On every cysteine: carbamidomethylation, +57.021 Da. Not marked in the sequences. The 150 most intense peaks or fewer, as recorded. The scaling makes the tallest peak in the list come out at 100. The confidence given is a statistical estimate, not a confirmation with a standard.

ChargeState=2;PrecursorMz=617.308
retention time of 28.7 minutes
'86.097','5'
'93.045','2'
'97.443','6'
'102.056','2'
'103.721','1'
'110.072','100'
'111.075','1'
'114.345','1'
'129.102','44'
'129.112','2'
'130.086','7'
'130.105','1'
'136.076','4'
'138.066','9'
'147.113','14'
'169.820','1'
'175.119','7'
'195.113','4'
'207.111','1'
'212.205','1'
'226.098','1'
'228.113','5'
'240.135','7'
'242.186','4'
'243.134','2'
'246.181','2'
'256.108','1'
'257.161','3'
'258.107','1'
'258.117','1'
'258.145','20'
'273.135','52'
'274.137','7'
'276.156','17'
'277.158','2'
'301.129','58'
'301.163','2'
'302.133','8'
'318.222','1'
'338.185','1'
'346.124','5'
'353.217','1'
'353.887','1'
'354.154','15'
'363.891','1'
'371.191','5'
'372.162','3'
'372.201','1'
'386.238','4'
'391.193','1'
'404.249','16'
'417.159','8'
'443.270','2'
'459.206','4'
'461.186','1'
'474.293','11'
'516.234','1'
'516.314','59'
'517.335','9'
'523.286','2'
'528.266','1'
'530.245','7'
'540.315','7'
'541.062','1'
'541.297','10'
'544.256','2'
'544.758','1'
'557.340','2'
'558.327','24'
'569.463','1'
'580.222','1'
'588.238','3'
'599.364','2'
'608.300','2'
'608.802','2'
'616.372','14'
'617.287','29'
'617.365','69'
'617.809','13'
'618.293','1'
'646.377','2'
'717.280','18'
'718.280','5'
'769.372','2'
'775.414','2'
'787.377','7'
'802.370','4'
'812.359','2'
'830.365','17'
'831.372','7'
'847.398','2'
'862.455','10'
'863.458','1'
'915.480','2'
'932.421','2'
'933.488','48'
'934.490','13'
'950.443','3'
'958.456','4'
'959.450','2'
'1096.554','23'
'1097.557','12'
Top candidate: HYASEEIKEK
Reliability: confident, 99%
Elemental formula: C54H84N14O19; Calculated mass: 1232.6037 Da; Matched intensity: 63%; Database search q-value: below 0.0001; Protein: Spectrin beta chain, non-erythrocytic 1 (Sptbn1, Q62261); Location: 1982-1991
Annotated peaks:
- y1, 147.113
- y2, 276.156
- y3, 404.249
- y4, 517.335
- y5, 646.377
- y6, 775.414
- y7, 862.455
- y8, 933.488
- y9, 1096.554
- b2, 301.129
- b3, 372.162
- b4, 459.206
- b5, 588.238
- b6, 717.280
- b7, 830.365
- b8, 958.456
- b9²⁺, 544.256
- y1-H2O, 129.102
- y1-NH3, 130.086
- y2-H2O, 258.145
- y3-H2O, 386.238
- y8-H2O, 915.480
- b3-H2O, 354.154
- b7-H2O, 812.359
- a2, 273.135
- a7, 802.370
- parent-H2O²⁺, 608.300
- internal-IK, 242.186
- internal-EI, 243.134
- internal-SEE, 346.124
- internal-ASEE, 417.159
- immonium L/I, 86.097
- immonium E, 102.056
- immonium H, 110.072
- immonium Y, 136.076
- immonium H+i, 111.075
- y1-H2O+i, 130.105
- a2+i, 274.137
- y2+i, 277.158
- b2+i, 302.133
- b9²⁺+i, 544.758
- parent-H2O²⁺+i, 608.802
- b6+i, 718.280
- b7+i, 831.372
- y7+i, 863.458
- y8+i, 934.490
- y9+i, 1097.557

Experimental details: The biological material was derived from Mus musculus. The sample: material: whole brain lysate immunoprecipitate; treatment: anti-Gαo IP, GDP; dose: 100 µM nucleotide; extract: gel plug in-gel tryptic digest. The digestion used trypsin. Mass spectrometer: Q Exactive Plus. Fragmentation method: HCD.